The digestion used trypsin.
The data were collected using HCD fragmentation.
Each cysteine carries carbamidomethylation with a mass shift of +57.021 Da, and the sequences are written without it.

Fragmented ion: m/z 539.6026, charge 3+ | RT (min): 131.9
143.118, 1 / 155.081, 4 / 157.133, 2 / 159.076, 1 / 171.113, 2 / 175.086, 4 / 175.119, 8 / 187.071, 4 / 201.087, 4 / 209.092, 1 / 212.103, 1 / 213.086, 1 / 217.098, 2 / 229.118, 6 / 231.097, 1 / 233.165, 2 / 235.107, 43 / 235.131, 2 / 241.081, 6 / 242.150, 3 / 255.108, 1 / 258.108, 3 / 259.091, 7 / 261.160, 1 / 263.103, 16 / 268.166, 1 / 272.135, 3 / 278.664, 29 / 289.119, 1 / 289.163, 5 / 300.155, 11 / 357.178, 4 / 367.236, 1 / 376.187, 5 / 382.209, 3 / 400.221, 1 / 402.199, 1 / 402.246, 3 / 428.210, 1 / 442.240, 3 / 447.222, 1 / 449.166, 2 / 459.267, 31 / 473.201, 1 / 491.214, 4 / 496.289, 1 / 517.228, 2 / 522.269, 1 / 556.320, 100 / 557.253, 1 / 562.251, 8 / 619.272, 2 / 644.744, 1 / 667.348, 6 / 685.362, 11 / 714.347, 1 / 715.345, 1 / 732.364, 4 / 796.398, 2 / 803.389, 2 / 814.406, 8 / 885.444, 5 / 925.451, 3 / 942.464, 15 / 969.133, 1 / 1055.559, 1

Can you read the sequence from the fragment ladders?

At charge 3+, a precursor m/z of 539.6026 gives a neutral mass of 1615.786 Da.

y series, read from the C-terminus, starting from water plus a proton (19.018):
y1 175.119: +156.101 = R
y2 289.163: +114.044 = N
y3 402.246: +113.083 = L/I
y4 459.267: +57.021 = G
y5 556.320: +97.053 = P
y6 685.362: +129.042 = E
y7 814.406: +129.044 = E
y8 885.444: +71.038 = A
y9 942.464: +57.020 = G
y10 1055.559: +113.095 = L/I
From the last y ion to the whole peptide (MH+): 561.23 = an unassigned stretch

b series read N-terminus first; origin at a proton (1.007):
b2 263.103: +262.096 = a gap that may be D + F, or M + M (this step gives no order)
b3 376.187: +113.084 = L/I
b4 491.214: +115.027 = D
b5 562.251: +71.037 = A
b7 732.364: +170.113 = a gap that may be A + V, or G + L/I (this step gives no order)
b8 803.389: +71.025 = A

What the steps support is (262.096 Da)LDALGAEEPGLNR; they leave the rest open. Each L may be isoleucine.

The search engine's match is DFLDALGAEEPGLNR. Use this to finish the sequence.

262.096 = DF (calculated 262.095)
The peptide's calculated mass is 1615.784 Da.

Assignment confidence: 0.99
Peak assignments:
- 556.320: y5
- 235.107: a2
- 459.267: y4
- 278.664: y5^2
- 263.103: b2
- 942.464: y9
- 300.155: internal LDA
- 685.362: y6
- 814.406: y7
- 562.251: b5
- 175.119: y1
- 259.091: internal EE
- 241.081: internal EE-H2O
- 229.118: internal LD
- 667.348: y6-H2O
- 289.163: y2
- 885.444: y8
- 376.187: b3
- 491.214: b4
- 732.364: b7
- 155.081: internal PG
- 187.071: internal DA
- 201.087: internal AE
- 357.178: internal DALG
- 442.240: y4-NH3
- 272.135: y2-NH3
- 258.108: internal GAE
- 402.246: y3
- 242.150: internal ALG
- 382.209: internal PGLN
- 171.113: internal LG
- 233.165: internal FL-CO
- 796.398: y7-H2O
- 803.389: b8
- 159.076: internal DA-CO
- 268.166: internal PGL
- 231.097: internal EE-CO
- 261.160: internal FL
- 447.222: internal FLDA
- 143.118: internal LG-CO
- 714.347: b7-H2O
- 1055.559: y10
- 473.201: b4-H2O